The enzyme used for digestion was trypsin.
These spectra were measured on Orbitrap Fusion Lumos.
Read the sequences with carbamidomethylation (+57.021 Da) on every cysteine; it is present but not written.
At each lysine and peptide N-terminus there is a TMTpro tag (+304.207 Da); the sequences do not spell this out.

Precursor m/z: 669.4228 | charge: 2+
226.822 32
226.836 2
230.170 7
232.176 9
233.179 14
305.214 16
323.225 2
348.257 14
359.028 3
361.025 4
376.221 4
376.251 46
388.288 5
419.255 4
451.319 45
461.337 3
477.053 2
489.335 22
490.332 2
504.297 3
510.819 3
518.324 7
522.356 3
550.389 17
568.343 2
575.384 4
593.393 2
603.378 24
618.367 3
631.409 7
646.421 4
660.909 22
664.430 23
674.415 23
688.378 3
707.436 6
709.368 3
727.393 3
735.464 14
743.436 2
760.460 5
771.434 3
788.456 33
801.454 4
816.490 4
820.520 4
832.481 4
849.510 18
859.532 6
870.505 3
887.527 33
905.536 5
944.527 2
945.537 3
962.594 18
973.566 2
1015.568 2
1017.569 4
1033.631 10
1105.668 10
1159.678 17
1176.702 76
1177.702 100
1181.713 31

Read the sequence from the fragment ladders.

Precursor (2+) at m/z 669.4228: neutral mass 1336.831 Da.

Stepping through the y ions from the C-terminus, beginning from water plus a proton (19.018):
y1 451.319: +432.301 = K(+304.21)
y2 522.356: +71.037 = A
y3 593.393: +71.037 = A
y4 707.436: +114.043 = N
y5 820.520: +113.084 = L/I
The last y ion falls 517.32 short of MH+, which corresponds to perhaps G + R, or N + V, after taking off the terminal +304.21 (order unknown)

b ladder as read from the N-terminus, with a proton (1.007) as the base:
b1 419.255: +418.248 = N with the terminal +304.21
b2 518.324: +99.069 = V
b3 631.409: +113.085 = L/I
b5 816.490: +185.081 = perhaps A + N, or G + Q (order unknown)
b6 887.527: +71.037 = A
Between the last b ion and the whole peptide (MH+ - H2O): 432.30 = K(+304.21)

Record: peptide NVINAAK, matched; mass 1336.832 Da, calculated. The mass differences alone cannot distinguish L from I.

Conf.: high
Fragment ions: 305.214 -> intact tag, 419.255 -> b1, 451.319 -> y1, 490.332 -> a2, 518.324 -> b2, 522.356 -> y2, 575.384 -> y3-H2O, 593.393 -> y3, 631.409 -> b3, 660.909 -> parent-NH3++, 707.436 -> y4, 816.490 -> b5, 820.520 -> y5, 859.532 -> a6, 870.505 -> b6-NH3, 887.527 -> b6